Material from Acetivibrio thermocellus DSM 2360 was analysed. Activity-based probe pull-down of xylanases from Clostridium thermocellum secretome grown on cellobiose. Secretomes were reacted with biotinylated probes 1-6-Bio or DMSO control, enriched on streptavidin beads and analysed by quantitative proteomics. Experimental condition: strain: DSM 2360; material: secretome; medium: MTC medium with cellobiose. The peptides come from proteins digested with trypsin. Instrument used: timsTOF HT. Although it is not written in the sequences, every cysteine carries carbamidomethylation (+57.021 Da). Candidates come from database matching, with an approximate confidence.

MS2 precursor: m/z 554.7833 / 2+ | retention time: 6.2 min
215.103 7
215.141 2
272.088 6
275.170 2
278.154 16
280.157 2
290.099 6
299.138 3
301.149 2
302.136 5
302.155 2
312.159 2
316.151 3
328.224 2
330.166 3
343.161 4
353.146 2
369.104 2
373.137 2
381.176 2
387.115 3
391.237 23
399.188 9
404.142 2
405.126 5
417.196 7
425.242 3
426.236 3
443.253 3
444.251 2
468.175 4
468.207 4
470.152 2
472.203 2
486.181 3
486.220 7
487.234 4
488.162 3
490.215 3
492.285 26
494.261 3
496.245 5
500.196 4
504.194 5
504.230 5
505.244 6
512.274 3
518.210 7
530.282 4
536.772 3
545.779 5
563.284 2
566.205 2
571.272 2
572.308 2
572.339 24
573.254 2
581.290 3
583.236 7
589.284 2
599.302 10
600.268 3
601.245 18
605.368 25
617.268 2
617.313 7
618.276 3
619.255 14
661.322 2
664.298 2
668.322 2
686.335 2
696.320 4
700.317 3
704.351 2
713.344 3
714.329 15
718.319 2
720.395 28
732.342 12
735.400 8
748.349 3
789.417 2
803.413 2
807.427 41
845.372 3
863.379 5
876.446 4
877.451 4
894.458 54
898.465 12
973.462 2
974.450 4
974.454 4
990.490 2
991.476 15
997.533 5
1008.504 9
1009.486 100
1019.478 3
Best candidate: VN[Deamidated]SSDLTLMK
ID confidence: probable, 95%
Modified residues: deamidation on N2 | Share of listed intensity explained: 56% | Bond coverage: 8 of 9 | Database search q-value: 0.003 | Protein match: Beta-xylanase (Cthe_1838, A3DGI0) | Protein positions: 567-576 | Order taken from the database: M9-K10
Assignments:
  215.10 b2
  272.09 internal N[Deamidated]SS-18
  278.15 y2
  290.10 internal N[Deamidated]SS
  302.14 b3
  316.15 internal SDL
  328.22 internal LTL
  330.17 internal DLT
  391.24 y3
  405.13 internal N[Deamidated]SSD
  417.20 internal SDLT
  443.25 internal DLTL
  486.18 b5-18
  492.29 y4
  496.25 y9-18^2
  504.19 b5
  505.24 y9^2
  545.78 parent-18^2
  605.37 y5
  700.32 b7-18
  718.32 b7
  720.40 y6
  789.42 y7-18
  807.43 y7
  876.45 y8-18
  877.45 y8-18 isotope
  894.46 y8
  991.48 y9-18
  1009.49 y9